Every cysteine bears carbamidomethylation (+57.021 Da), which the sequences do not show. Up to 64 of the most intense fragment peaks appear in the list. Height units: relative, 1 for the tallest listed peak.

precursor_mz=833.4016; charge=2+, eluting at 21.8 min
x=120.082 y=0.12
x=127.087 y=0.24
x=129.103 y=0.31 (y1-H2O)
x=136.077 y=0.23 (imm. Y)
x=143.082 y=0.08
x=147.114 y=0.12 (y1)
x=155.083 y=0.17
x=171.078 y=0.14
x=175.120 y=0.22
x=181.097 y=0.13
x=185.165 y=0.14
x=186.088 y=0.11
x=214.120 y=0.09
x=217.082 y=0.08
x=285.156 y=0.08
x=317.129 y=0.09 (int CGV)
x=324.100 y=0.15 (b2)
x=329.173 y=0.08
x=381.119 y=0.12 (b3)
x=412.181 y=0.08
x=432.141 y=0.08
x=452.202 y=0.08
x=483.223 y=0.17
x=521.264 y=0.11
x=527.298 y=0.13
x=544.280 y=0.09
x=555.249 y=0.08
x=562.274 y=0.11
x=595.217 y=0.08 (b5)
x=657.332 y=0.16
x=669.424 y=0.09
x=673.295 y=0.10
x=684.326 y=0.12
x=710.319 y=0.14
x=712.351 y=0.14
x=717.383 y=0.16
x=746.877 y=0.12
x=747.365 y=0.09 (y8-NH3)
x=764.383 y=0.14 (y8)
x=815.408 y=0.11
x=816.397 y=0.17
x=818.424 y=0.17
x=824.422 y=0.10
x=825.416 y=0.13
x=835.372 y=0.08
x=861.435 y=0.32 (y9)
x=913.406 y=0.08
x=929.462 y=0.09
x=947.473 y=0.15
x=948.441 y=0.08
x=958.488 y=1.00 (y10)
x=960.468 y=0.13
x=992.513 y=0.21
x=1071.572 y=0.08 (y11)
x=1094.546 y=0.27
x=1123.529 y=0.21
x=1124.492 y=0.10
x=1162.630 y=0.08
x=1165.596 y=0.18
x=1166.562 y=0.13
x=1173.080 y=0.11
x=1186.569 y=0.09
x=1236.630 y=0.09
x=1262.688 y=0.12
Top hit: YCGVDLPPPGSTTSSK
P(correct): 90%
Modified residues: only the fixed ones | Formula: C71H112N18O26S | Calculated monoisotopic mass: 1664.7716 Da | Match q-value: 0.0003 | Residues the ladder does not order: Y1-C2, V4-D5, P9-S15

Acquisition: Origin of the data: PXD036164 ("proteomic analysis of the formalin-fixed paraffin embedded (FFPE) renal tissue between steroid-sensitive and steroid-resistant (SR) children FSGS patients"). The sample was sourced from Homo sapiens. Pediatric focal segmental glomerulosclerosis patients were compared by steroid response to find proteins and pathways linked to steroid resistance. Formalin-fixed paraffin-embedded renal biopsies from steroid-sensitive and steroid-resistant patients were profiled by label-free LC-MS/MS proteomics. Conditions of this sample: material: kidney biopsy, formalin-fixed paraffin-embedded; clinical group: focal segmental glomerulosclerosis (children). The digest was prepared with trypsin. Setup: Q Exactive HF, HCD.